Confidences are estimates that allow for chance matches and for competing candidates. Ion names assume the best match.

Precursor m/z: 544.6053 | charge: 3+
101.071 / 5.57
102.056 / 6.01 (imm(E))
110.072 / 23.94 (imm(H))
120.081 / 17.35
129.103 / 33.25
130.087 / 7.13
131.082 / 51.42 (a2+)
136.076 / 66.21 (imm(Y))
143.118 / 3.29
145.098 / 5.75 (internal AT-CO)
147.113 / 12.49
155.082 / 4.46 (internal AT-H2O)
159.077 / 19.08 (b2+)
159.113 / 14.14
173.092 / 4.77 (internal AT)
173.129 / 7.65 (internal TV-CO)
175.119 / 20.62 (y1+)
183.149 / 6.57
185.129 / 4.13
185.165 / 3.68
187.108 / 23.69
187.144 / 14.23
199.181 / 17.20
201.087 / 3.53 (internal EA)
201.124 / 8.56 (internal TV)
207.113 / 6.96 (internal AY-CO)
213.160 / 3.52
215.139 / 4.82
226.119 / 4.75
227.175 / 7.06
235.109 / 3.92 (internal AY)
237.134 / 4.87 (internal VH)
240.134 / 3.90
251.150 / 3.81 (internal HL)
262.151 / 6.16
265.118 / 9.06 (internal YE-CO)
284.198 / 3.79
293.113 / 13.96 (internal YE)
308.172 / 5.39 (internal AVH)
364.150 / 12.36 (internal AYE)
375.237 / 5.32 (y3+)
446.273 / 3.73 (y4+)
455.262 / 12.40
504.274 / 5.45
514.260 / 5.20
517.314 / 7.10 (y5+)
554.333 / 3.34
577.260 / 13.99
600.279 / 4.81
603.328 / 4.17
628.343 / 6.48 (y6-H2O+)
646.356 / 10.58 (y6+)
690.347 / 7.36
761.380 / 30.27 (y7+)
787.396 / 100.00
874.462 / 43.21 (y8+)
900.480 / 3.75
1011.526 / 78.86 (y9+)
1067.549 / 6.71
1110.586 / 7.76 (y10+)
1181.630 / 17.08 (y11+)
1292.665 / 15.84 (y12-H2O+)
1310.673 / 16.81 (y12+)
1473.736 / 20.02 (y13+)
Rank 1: SAYEAVHLDEAATVR (0.99)
PTMs: none | Molecular formula: C70H110N20O25 | Mass error: -0.6 ppm | Matched intensity: 60% | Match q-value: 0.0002 | From protein: L-2-hydroxyglutarate dehydrogenase, mitochondrial (Tb10.6k15.1040, Q38A39) | Protein positions: 26-40 | Organism: Trypanosoma brucei | Measured neutral mass: 1630.794 Da

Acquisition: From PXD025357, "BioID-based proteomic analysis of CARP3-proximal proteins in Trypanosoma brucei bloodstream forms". Source species: Trypanosoma brucei. Cleaved with trypsin. MS instrument: Q Exactive. Multiply charged fragments may be listed at their singly charged m/z, since the data were charge-deconvoluted.